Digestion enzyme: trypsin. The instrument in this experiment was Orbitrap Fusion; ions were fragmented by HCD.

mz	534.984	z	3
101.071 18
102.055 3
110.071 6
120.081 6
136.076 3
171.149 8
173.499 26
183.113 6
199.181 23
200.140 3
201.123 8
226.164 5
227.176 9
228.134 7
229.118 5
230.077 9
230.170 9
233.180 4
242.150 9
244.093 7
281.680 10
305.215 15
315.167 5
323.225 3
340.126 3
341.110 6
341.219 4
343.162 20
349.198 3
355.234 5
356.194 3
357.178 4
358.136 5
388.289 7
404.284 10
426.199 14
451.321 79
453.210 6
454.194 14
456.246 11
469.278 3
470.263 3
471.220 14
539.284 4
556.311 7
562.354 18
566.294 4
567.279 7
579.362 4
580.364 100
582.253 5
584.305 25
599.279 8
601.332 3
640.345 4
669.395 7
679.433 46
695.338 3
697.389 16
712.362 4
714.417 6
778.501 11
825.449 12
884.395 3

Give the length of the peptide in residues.
Number of residues: 12.

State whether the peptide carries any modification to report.
Yes. On the peptide: a TMTpro tag on K12.

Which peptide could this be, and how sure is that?
ILQDGGLQVVEK[+304.2071] (prob. 0.99)

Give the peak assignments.
451.32	y1+
226.16	y1++
580.36	y2+
679.43	y3+
778.50	y4+
227.18	b2+
355.23	b3+
470.26	b4+
584.31	b6+
697.39	b7+
825.45	b8+
562.35	y2-H2O+
281.68	y2-H2O++
566.29	b6-H2O+
567.28	b6-NH3+
199.18	a2+
556.31	a6+
669.40	a7+
200.14	internal-QV-CO
201.12	internal-VE-CO
228.13	internal-QV
229.12	internal-VE
230.08	internal-DGG
242.15	internal-LQ
244.09	internal-QD
341.22	internal-LQV
343.16	internal-DGGL
356.19	internal-GGLQ
357.18	internal-LQD
358.14	internal-QDGG
456.25	internal-QVVE
101.07	immonium Q
102.06	immonium E
305.22	intact tag

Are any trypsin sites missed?
No site was missed.